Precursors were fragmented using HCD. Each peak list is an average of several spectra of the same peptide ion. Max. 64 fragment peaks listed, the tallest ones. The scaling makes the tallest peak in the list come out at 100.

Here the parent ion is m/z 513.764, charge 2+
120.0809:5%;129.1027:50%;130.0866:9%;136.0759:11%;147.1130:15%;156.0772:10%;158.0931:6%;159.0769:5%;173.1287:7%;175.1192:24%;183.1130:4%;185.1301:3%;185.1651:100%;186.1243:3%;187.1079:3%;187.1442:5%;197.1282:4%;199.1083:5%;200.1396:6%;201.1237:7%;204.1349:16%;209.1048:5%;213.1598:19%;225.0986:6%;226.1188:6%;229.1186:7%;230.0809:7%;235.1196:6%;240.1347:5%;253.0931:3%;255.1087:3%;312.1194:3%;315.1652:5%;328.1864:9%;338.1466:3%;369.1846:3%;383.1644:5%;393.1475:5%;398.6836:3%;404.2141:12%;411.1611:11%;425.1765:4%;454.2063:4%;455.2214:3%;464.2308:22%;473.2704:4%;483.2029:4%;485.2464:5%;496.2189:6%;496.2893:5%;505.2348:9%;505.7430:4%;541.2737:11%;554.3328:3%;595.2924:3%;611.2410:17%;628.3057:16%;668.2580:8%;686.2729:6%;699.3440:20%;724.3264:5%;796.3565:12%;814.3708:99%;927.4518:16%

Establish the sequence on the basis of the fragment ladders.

The neutral mass calculated from the precursor m/z 513.764 and charge 2+ is 1025.513 Da.

y series from the C-terminal end, starting value H2O + H+ (19.018):
y1 147.1130: +128.0952 = K
y2 204.1349: +57.0219 = G
y4 404.2141: +200.0792 = possibly A + E, or C + P
y5 541.2737: +137.0596 = H
y6 628.3057: +87.0320 = S
y7 699.3440: +71.0383 = A
y8 814.3708: +115.0268 = D
y9 927.4518: +113.0810 = L/I
Interval from the last y ion to the full peptide (MH+): 99.07 = V

b series, read from the N-terminus, starting from a proton (1.007):
b2 213.1598: +212.1525 = possibly L/I + V
b3 328.1864: +115.0266 = D

From these steps alone: VLDASH[200.0792 Da]GK. I and L are not distinguished.

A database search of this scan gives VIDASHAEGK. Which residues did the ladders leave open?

200.0792 Da is AE, whose residues add up to 200.080.
The whole peptide comes to 1025.514 Da, against 1025.513 measured.

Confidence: 99%
Peak labels:
129.1027  y1-H2O
130.0866  y1-NH3
147.1130  y1
159.0769  int. AS
185.1651  a2
186.1243  y2-H2O
187.1079  y2-NH3
201.1237  int. ID-CO
204.1349  y2
209.1048  int. HA
213.1598  b2
225.0986  int. SH
229.1186  int. ID
315.1652  y3-H2O
328.1864  b3
338.1466  int. HAE
398.6836  y8-H2O(2+)
404.2141  y4
411.1611  int. DASH
425.1765  int. SHAE
455.2214  y9-H2O(2+)
464.2308  y9(2+)
541.2737  y5
628.3057  y6
699.3440  y7
796.3565  y8-H2O
814.3708  y8
927.4518  y9